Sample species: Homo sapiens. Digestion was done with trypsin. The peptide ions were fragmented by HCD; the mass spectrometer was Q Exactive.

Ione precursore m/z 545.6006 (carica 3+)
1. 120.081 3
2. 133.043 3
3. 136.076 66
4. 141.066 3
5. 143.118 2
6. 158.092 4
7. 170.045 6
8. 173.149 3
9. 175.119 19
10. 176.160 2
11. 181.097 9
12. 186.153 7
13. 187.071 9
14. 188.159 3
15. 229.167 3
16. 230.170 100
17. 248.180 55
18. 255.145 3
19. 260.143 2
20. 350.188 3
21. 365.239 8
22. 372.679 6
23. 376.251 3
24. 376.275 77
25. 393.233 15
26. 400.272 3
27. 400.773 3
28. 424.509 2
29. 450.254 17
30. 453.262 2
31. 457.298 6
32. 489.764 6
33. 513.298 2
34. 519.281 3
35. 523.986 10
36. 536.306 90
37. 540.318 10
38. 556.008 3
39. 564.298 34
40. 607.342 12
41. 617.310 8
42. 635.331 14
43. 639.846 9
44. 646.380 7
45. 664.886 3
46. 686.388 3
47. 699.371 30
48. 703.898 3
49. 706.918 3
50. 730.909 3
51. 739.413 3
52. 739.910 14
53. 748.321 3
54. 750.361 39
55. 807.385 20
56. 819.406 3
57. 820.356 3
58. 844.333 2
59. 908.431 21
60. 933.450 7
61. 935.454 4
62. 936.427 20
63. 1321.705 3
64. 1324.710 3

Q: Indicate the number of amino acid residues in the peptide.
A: Length: 10 residues.

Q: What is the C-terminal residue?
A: Lysine [K].

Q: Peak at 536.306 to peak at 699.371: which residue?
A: gap=163.065; residue=tyrosine (Y); residue mass=163.063

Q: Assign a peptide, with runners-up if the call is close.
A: [+229.1629]-YGNADGEYC[+57.0215]K[+229.1629]
Confidence: high

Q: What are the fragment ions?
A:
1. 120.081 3 [?]
2. 133.043 3 [imm C(cam)]
3. 136.076 66 [imm Y]
4. 141.066 3 [?]
5. 143.118 2 [?]
6. 158.092 4 [?]
7. 170.045 6 [?]
8. 173.149 3 [?]
9. 175.119 19 [?]
10. 176.160 2 [?]
11. 181.097 9 [?]
12. 186.153 7 [?]
13. 187.071 9 [int(AD)]
14. 188.159 3 [?]
15. 229.167 3 [?]
16. 230.170 100 [tag ion]
17. 248.180 55 [?]
18. 255.145 3 [?]
19. 260.143 2 [y2-NH3(2+)]
20. 350.188 3 [y3(2+)]
21. 365.239 8 [a1]
22. 372.679 6 [?]
23. 376.251 3 [?]
24. 376.275 77 [y1]
25. 393.233 15 [b1]
26. 400.272 3 [?]
27. 400.773 3 [?]
28. 424.509 2 [?]
29. 450.254 17 [b2]
30. 453.262 2 [?]
31. 457.298 6 [?]
32. 489.764 6 [?]
33. 513.298 2 [?]
34. 519.281 3 [y2-NH3]
35. 523.986 10 [?]
36. 536.306 90 [y2]
37. 540.318 10 [?]
38. 556.008 3 [?]
39. 564.298 34 [b3]
40. 607.342 12 [a4]
41. 617.310 8 [?]
42. 635.331 14 [b4]
43. 639.846 9 [?]
44. 646.380 7 [?]
45. 664.886 3 [?]
46. 686.388 3 [?]
47. 699.371 30 [y3]
48. 703.898 3 [?]
49. 706.918 3 [?]
50. 730.909 3 [?]
51. 739.413 3 [?]
52. 739.910 14 [?]
53. 748.321 3 [?]
54. 750.361 39 [b5]
55. 807.385 20 [b6]
56. 819.406 3 [?]
57. 820.356 3 [?]
58. 844.333 2 [?]
59. 908.431 21 [a7]
60. 933.450 7 [?]
61. 935.454 4 [?]
62. 936.427 20 [b7]
63. 1321.705 3 [?]
64. 1324.710 3 [?]